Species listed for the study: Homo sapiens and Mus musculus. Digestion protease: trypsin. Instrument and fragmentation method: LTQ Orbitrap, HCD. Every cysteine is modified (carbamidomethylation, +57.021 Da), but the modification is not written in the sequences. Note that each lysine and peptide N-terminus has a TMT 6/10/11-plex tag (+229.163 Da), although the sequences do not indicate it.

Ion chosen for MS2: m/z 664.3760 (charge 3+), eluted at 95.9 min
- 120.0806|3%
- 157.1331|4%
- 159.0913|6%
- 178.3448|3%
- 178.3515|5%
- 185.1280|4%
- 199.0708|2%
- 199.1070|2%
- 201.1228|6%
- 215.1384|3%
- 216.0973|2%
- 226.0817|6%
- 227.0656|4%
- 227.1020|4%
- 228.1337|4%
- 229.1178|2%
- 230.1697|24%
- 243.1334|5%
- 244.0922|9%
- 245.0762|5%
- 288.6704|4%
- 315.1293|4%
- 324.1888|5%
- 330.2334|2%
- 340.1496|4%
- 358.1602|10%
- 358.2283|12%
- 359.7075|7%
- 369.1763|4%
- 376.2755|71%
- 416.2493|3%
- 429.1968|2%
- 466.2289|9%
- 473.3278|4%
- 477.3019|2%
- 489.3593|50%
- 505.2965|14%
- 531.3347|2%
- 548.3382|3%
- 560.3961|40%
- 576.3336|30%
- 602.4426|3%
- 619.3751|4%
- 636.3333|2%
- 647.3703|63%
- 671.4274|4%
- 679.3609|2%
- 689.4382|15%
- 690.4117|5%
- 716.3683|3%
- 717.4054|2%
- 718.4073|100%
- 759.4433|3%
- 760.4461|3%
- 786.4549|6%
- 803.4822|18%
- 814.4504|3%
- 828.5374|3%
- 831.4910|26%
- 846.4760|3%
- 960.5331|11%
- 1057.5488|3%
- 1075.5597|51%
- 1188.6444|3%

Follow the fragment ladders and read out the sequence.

Precursor: m/z 664.3760; charge: 3+; neutral mass: 1990.106 Da.

The y ladder begins at 19.018 (water plus a proton) and is read from the C-terminus:
y1 376.2755: +357.2577 = K(+229.16)
y2 489.3593: +113.0838 = L/I
y3 560.3961: +71.0368 = A
y4 689.4382: +129.0421 = E
y5 803.4822: +114.0440 = N
Difference between MH+ and the last y ion: 1187.63 = residues left unassigned

b ions: N-terminus first, starting mass one proton (1.007):
b1 358.2283: +357.2210 = Q with the terminal +229.16
b2 505.2965: +147.0682 = F
b3 576.3336: +71.0371 = A
b4 647.3703: +71.0367 = A
b5 718.4073: +71.0370 = A
b6 831.4910: +113.0837 = L/I
b7 960.5331: +129.0421 = E
b8 1075.5597: +115.0266 = D
b9 1188.6444: +113.0847 = L/I

The peptide assignment is QFAAALEDLNEAIK, for which the calculated mass is 1990.114 Da. Note that the steps do not separate L from I.

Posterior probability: 0.99
Peaks accounted for: {"718.4073": "b5", "376.2755": "y1", "647.3703": "b4", "1075.5597": "b8", "489.3593": "y2", "560.3961": "y3", "576.3336": "b3", "831.4910": "b6", "230.1697": "whole tag", "803.4822": "y5", "689.4382": "y4", "505.2965": "b2", "358.2283": "b1", "960.5331": "b7", "358.1602": "int LED", "244.0922": "int NE", "786.4549": "y5-17", "201.1228": "int DL-28", "226.0817": "int NE-18", "243.1334": "int LE", "690.4117": "a5", "245.0762": "int ED", "671.4274": "y4-18", "227.0656": "int ED-18", "157.1331": "int AL-28", "228.1337": "int LN", "340.1496": "int LED-18", "185.1280": "int AL", "619.3751": "a4", "315.1293": "int NEA", "1188.6444": "b9", "215.1384": "int LE-28", "548.3382": "a3", "1057.5488": "b8-18", "120.0806": "immonium F", "429.1968": "int ALED", "330.2334": "a1", "229.1178": "int DL", "477.3019": "a2", "216.0973": "int NE-28"}